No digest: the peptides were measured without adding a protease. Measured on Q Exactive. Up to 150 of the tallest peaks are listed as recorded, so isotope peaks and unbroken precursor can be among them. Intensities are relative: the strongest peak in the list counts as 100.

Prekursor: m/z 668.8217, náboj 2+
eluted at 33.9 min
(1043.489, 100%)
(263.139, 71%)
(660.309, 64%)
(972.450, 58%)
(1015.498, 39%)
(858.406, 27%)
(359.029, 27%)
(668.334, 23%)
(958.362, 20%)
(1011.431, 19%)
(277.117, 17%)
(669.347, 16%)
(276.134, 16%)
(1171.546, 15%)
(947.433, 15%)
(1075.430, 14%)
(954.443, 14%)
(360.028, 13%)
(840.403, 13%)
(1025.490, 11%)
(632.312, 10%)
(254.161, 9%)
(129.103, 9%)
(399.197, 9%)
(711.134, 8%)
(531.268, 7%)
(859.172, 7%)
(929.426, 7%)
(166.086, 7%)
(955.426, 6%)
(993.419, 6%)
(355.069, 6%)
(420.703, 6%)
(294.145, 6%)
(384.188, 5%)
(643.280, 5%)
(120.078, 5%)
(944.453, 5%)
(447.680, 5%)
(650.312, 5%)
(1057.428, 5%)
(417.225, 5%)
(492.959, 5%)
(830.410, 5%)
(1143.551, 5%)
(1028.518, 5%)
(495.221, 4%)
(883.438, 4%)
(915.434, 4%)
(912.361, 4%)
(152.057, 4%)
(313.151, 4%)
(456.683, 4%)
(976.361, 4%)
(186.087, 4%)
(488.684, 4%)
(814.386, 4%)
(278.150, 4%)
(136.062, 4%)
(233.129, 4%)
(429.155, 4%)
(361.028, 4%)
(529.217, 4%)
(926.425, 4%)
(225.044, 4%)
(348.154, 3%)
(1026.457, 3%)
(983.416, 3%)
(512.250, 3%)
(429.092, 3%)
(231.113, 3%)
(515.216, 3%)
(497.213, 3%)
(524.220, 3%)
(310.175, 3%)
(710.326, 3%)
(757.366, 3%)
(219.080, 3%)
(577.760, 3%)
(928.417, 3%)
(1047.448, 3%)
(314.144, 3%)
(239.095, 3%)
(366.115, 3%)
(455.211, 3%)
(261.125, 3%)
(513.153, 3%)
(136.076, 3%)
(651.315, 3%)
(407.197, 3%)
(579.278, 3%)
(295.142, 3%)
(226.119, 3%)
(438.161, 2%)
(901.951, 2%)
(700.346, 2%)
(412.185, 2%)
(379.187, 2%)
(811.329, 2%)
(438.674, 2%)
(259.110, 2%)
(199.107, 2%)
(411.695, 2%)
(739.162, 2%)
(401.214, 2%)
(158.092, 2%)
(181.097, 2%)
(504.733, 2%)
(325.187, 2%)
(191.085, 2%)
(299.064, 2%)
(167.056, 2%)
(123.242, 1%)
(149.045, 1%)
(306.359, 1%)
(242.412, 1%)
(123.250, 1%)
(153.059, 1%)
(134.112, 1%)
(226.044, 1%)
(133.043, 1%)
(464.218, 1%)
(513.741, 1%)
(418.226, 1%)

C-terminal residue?
Phenylalanine (F).

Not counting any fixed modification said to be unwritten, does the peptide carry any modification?
No, there is none to report.

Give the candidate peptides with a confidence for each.
  RPYNEPTNAQF	secure, 99%

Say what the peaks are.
{"1043.489": "b9+", "660.309": "b5+", "972.450": "b8+", "1015.498": "a9+", "858.406": "b7+", "277.117": "y2-NH3+", "276.134": "y2-H2O+", "1171.546": "b10+", "954.443": "b8-H2O+", "840.403": "b7-H2O+", "1025.490": "b9-H2O+", "632.312": "a5+", "254.161": "b2+", "531.268": "b4+", "166.086": "y1+", "955.426": "b8-NH3+", "420.703": "b7-H2O++", "294.145": "y2+", "384.188": "internal-PTNA", "643.280": "b5-NH3+", "120.078": "imm(F)", "944.453": "a8+", "417.225": "b3+", "830.410": "a7+", "1143.551": "a10+", "313.151": "internal-PTN", "186.087": "internal-NA", "233.129": "internal-PY-CO", "348.154": "y3-NH3+", "1026.457": "b9-NH3+", "512.250": "internal-PTNAQ", "757.366": "b6+", "577.760": "b10-NH3++", "314.144": "internal-NAQ", "261.125": "internal-PY", "136.076": "imm(Y)", "295.142": "internal-PTN-H2O", "379.187": "b6++", "199.107": "internal-PT", "158.092": "internal-NA-CO", "181.097": "internal-PT-H2O", "513.741": "b9-NH3++", "418.226": "b3+ iso1"}

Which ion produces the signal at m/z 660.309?
The ion observed at m/z 660.309 is b5+. It represents the first 5 residues (RPYNE), charge 1+.

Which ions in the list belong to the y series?
y1 and y2.

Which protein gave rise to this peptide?
UBX domain-containing protein 2B (UBXN2B, Q14CS0), residues 161 to 171.